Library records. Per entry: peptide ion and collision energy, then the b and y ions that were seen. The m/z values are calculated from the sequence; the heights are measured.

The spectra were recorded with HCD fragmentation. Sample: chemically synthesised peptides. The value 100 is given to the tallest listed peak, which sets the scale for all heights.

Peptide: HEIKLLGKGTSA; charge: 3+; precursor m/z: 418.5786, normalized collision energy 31
177.087: 27 "y2"
254.648: 6 "b4(2+)"
267.109: 100 "b2"
311.190: 52 "b5(2+)"
317.182: 3 "y7(2+)"
367.732: 12 "b6(2+)"
380.193: 50 "b3"
437.771: 4 "y9(2+)"
460.290: 10 "b8(2+)"
463.251: 13 "y5"
488.801: 7 "b9(2+)"
508.288: 37 "b4"
520.273: 79 "y6"
539.324: 10 "b10(2+)"
558.835: 3 "y11(2+)"
582.840: 6 "b11(2+)"
621.372: 16 "b5"
633.357: 62 "y7"
734.456: 3 "b6"
746.441: 13 "y8"
791.477: 2 "b7"
874.536: 3 "y9"

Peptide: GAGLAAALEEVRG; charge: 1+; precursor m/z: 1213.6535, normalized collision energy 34
186.087: 5 "b3"
232.140: 17 "y2"
299.171: 10 "b4"
331.209: 100 "y3"
370.208: 21 "b5"
441.246: 35 "b6"
460.251: 52 "y4"
512.283: 47 "b7"
589.294: 9 "y5"
625.367: 16 "b8"
702.378: 10 "y6"
754.409: 13 "b9"
773.415: 8 "y7"
844.452: 10 "y8"
883.452: 15 "b10"
915.489: 8 "y9"
982.520: 7 "b11"
1028.573: 3 "y10"
1085.595: 8 "y11"
1138.621: 29 "b12"
1156.632: 33 "y12"

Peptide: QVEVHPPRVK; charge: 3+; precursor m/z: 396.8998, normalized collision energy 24
147.113: 9 "y1"
228.134: 1 "b2"
298.698: 78 "y5(2+)"
367.227: 34 "y6(2+)"
416.761: 21 "y7(2+)"
481.283: 72 "y8(2+)"
499.335: 20 "y4"
521.793: 2 "b9(2+)"
530.817: 14 "y9(2+)"
593.304: 1 "b5"
596.388: 100 "y5"
733.447: 2 "y6"

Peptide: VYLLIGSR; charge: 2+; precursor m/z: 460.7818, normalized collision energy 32
175.119: 8 "y1"
216.632: 1 "y4(2+)"
262.151: 1 "y2"
263.139: 51 "b2"
319.172: 22 "y3"
376.223: 13 "b3"
432.257: 45 "y4"
489.307: 1 "b4"
545.341: 58 "y5"
658.425: 100 "y6"
821.488: 24 "y7"

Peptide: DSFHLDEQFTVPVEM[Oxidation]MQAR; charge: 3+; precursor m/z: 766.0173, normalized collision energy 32
175.119: 11 "y1"
487.194: 19 "b4"
489.231: 54 "y8(2+)"
600.278: 7 "b5"
610.765: 6 "b10(2+)"
715.305: 19 "b6"
781.333: 23 "y6"
844.347: 28 "b7"
880.402: 18 "y7"
972.406: 47 "b8"
977.454: 100 "y8"
1076.523: 7 "y9"
1119.474: 10 "b9"
1220.522: 9 "b10"

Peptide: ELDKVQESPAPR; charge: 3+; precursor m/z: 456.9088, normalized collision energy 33
175.119: 10 "y1"
220.634: 23 "y4(2+)"
243.134: 1 "b2"
264.150: 2 "y5(2+)"
272.172: 19 "y2"
343.209: 17 "y3"
440.262: 100 "y4"
486.256: 1 "b4"
513.759: 1 "b9(2+)"
527.294: 24 "y5"
563.796: 5 "y10(2+)"
620.338: 1 "y11(2+)"
656.336: 13 "y6"
713.383: 1 "b6"
784.395: 9 "y7"
842.425: 1 "b7"
883.463: 5 "y8"

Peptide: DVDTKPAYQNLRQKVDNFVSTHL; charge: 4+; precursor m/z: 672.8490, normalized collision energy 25
132.102: 10 "y1"
215.103: 24 "b2"
229.124: 4 "y4(2+)"
269.161: 11 "y2"
330.130: 11 "b3"
370.208: 3 "y3"
431.177: 17 "b4"
457.241: 18 "y4"
553.293: 3 "b14(3+)"
556.309: 24 "y5"
559.272: 2 "b5"
580.309: 4 "y10(2+)"
586.316: 9 "b15(3+)"
600.323: 3 "y15(3+)"
623.309: 2 "b11(2+)"
624.659: 25 "b16(3+)"
644.338: 49 "y11(2+)"
703.377: 9 "y6"
710.708: 100 "y18(3+)"
711.696: 13 "b18(3+)"
744.718: 4 "b19(3+)"
753.406: 17 "y19(3+)"
787.089: 17 "y20(3+)"
807.412: 6 "b21(3+)"
817.420: 10 "y7"
825.431: 44 "y21(3+)"
829.436: 9 "b14(2+)"
853.098: 4 "b22(3+)"
1065.558: 8 "y18(2+)"

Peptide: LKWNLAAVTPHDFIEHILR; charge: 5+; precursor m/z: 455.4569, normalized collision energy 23
175.119: 3 "y1"
328.200: 6 "b5(2+)"
363.719: 4 "b6(2+)"
393.880: 12 "y9(3+)"
401.287: 9 "y3"
426.231: 59 "y10(3+)"
459.914: 41 "y11(3+)"
464.274: 5 "y7(2+)"
492.937: 25 "y12(3+)"
516.616: 98 "y13(3+)"
521.788: 10 "y8(2+)"
538.346: 6 "y4"
540.295: 44 "y14(3+)"
542.309: 15 "b4"
590.317: 38 "y9(2+)"
638.844: 100 "y10(2+)"
655.393: 19 "b5"
689.367: 39 "y11(2+)"
738.902: 16 "y12(2+)"
747.399: 3 "b13(2+)"
927.541: 3 "y7"
1042.568: 5 "y8"